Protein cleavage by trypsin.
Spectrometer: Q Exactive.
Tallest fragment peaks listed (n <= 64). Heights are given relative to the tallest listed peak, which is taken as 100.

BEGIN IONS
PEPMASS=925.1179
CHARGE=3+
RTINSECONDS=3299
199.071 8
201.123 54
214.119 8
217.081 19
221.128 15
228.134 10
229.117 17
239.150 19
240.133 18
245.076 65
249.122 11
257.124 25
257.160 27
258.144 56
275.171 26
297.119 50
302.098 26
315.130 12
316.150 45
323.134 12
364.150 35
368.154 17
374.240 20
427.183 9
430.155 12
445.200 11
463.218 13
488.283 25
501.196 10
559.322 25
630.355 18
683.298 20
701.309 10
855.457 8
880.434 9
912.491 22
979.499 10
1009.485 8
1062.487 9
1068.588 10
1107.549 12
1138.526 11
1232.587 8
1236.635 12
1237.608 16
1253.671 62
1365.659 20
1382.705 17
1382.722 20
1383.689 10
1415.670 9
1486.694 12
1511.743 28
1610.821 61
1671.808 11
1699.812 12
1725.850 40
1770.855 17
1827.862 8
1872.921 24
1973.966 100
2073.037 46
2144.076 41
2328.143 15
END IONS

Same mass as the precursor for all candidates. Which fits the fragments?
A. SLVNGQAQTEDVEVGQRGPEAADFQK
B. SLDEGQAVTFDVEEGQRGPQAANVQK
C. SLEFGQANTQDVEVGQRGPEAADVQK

Candidate B: SLDEGQAVTFDVEEGQRGPQAANVQK.

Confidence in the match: 0.99
Fragment assignments: 1973.966 = y18; 245.076 = internal-DE; 1253.671 = y12; 1610.821 = y15; 258.144 = y2-NH3; 201.123 = b2; 297.119 = internal-EGQ-H2O; 2073.037 = y19; 316.150 = b3; 2144.076 = y20; 1725.850 = y16; 364.150 = internal-TFD; 1511.743 = y14; 257.160 = y2-H2O; 275.171 = y2; 302.098 = internal-DEG; 257.124 = internal-GQA; 559.322 = y5; 488.283 = y4; 1872.921 = y17; 912.491 = y9; 374.240 = y3; 1382.722 = y13; 683.298 = b7-H2O; 217.081 = internal-DE-CO; 630.355 = y6; 229.117 = internal-LD; 221.128 = internal-TF-CO; 463.218 = internal-VTFD; 430.155 = internal-DEGQ; 315.130 = internal-EGQ; 1236.635 = y12-NH3; 249.122 = internal-TF; 228.134 = internal-VQ; 1068.588 = y10; 701.309 = b7; 427.183 = b4-H2O; 214.119 = internal-NV